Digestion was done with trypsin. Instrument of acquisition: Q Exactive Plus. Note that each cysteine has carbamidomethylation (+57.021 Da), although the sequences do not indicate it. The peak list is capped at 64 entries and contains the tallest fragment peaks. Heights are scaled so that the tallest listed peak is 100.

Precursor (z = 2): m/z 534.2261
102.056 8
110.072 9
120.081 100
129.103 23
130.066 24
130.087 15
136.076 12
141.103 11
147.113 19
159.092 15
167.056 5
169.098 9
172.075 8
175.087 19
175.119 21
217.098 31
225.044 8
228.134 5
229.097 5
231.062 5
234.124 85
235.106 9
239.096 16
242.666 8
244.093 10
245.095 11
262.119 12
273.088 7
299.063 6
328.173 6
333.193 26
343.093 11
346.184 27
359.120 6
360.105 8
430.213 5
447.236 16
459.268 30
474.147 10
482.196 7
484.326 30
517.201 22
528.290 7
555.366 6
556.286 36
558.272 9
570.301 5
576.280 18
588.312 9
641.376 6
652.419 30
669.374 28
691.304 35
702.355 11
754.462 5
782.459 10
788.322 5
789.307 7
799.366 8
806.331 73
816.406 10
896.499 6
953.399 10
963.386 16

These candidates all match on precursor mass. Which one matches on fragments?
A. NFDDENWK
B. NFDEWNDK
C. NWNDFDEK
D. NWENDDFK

NFDDENWK, choice A. Matching the b and y ions to the spectrum gives 8 for A, 5 for B, 2 for C and 2 for D.

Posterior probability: 99%
Peak assignments: 102.056 Imm-E, 120.081 Imm-F, 129.103 y1-H2O, 130.087 y1-NH3, 147.113 y1, 159.092 Imm-W, 231.062 int. DD, 234.124 a2, 244.093 int. EN, 245.095 b2-NH3, 262.119 b2, 333.193 y2, 359.120 int. DEN, 360.105 int. DDE, 430.213 y3-NH3, 447.236 y3, 474.147 int. DDEN, 558.272 y4-H2O, 576.280 y4, 691.304 y5, 788.322 y6-H2O, 789.307 y6-NH3, 806.331 y6, 953.399 y7
Apparently also in the isolation window: NGRVEILNNELGNR/3 at m/z 533.29, with 175.119 y1, 328.173 b3, 346.184 y3, 459.268 y4, 556.286 b5, 588.312 y5, 669.374 b6, 702.355 y6, 782.459 b7, 896.499 b8